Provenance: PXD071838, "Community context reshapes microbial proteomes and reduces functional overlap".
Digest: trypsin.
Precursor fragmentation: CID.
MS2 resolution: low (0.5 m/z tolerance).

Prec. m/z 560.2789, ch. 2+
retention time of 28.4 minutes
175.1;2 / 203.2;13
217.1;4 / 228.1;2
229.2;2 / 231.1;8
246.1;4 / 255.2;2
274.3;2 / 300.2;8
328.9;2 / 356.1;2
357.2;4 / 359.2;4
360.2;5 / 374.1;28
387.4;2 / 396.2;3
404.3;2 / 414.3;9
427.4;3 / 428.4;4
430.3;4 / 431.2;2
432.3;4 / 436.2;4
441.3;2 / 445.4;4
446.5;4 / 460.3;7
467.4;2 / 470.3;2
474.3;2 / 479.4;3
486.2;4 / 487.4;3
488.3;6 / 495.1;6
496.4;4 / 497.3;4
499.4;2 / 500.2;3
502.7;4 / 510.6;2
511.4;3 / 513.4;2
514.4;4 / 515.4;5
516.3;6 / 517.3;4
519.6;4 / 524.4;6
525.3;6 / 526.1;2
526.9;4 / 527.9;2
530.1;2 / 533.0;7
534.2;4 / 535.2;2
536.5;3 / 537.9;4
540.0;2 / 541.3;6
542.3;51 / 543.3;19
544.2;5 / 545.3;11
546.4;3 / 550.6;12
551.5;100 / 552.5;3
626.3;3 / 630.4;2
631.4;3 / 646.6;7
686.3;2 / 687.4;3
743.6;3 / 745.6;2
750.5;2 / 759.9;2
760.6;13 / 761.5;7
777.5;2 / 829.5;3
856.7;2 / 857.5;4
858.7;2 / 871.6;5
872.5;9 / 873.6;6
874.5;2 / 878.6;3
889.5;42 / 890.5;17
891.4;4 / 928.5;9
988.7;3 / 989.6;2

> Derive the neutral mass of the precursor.
Taking the proton mass 1.00728 off the m/z and then multiplying by 2 gives 1118.543 Da.

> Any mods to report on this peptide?
No modification to report.

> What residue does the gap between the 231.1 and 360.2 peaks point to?
Peak-to-peak difference 129.1; matches glutamate (E), residue mass 129.0.

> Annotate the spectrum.
- y1, 175.1
- y2, 246.1
- y3, 359.2
- y4, 430.3
- y5, 545.3
- y6, 646.6
- y7, 760.6
- y8, 889.5
- y9, 988.7
- b2, 231.1
- b3, 360.2
- y8-H2O, 871.6
- y8-NH3, 872.5
- b8-NH3, 857.5
- b9-NH3, 928.5
- a2, 203.2
- precursor-H2O^2+, 551.5
- y5 M+1, 546.4
- y8-NH3 M+1, 873.6
- y8 M+1, 890.5
- y9 M+1, 989.6

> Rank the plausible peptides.
MVENTDAIAR (confidence 99%)